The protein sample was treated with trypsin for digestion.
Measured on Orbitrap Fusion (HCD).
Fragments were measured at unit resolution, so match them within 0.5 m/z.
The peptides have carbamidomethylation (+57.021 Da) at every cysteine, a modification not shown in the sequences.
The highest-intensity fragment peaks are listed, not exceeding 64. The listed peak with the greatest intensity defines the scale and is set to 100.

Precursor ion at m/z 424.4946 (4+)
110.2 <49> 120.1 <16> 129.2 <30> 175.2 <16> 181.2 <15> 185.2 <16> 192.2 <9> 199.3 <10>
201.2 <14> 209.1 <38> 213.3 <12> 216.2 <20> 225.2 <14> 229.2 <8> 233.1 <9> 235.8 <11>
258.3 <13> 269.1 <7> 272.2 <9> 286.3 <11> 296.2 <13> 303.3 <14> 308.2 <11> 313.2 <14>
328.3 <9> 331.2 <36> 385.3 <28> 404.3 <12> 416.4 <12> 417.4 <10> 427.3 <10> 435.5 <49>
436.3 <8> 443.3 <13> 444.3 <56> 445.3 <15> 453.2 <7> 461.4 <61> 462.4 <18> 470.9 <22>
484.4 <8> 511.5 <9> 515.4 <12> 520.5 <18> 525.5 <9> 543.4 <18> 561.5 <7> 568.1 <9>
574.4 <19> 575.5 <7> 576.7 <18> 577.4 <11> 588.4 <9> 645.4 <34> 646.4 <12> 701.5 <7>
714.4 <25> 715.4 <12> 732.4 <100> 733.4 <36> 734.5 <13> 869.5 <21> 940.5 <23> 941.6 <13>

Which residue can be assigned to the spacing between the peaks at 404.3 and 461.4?
Peak-to-peak difference 57.1; matches glycine (G), residue mass 57.0.

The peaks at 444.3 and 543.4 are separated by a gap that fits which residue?
The residue matching the gap of 99.1 is valine (V), residue mass 99.1.

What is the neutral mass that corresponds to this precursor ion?
Mass (neutral) 1693.949 Da, computed as (m/z − 1.00728) × 4.

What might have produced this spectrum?
SKDIVLVAHSALGTQR (confident)

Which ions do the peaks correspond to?
175.2 is y1 | 303.3 is y2 | 404.3 is y3 | 461.4 is y4 | 574.4 is y5 | 645.4 is y6 | 732.4 is y7 | 869.5 is y8 | 435.5 is y8(2+) | 940.5 is y9 | 470.9 is y9(2+) | 520.5 is y10(2+) | 385.3 is y11(3+) | 216.2 is b2 | 331.2 is b3 | 444.3 is b4 | 543.4 is b5 | 272.2 is b5(2+) | 561.5 is b11(2+) | 286.3 is y2-17 | 443.3 is y4-18 | 714.4 is y7-18 | 313.2 is b3-18 | 427.3 is b4-17 | 515.4 is a5 | 110.2 is imm. H | 445.3 is b4 iso1 | 462.4 is y4 iso1 | 575.5 is y5 iso1 | 733.4 is y7 iso1 | 941.6 is y9 iso1

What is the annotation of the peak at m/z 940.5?
m/z 940.5 is identified as y9, representing the last 9 residues (AHSALGTQR), charge 1+.

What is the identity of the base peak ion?
m/z 732.4 is due to y7, that is, the last 7 residues (SALGTQR), charge 1+.

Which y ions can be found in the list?
y1, y2, y3, y4, y5, y6, y7, y8, y9, y10 and y11.